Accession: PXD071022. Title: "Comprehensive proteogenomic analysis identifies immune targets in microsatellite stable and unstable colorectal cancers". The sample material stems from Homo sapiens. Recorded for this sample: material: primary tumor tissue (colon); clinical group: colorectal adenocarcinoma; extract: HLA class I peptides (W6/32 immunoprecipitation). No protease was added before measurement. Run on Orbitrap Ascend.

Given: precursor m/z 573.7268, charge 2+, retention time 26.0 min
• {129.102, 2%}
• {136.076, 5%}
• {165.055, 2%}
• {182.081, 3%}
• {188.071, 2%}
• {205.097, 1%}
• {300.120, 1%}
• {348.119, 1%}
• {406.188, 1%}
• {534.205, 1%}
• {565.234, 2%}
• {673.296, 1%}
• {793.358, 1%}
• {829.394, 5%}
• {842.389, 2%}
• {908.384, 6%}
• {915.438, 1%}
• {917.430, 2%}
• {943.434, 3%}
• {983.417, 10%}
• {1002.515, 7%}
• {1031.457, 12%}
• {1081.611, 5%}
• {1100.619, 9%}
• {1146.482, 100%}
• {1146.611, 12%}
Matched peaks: 136.076 -> immonium Y; 182.081 -> y1; 300.120 -> b3-H2O; 534.205 -> b5
Proposed peptide: TTDDTTTDNY
Estimated confidence: 60%
Also possible: anything else, probability 40%
Precursor neutral mass: 1145.439 Da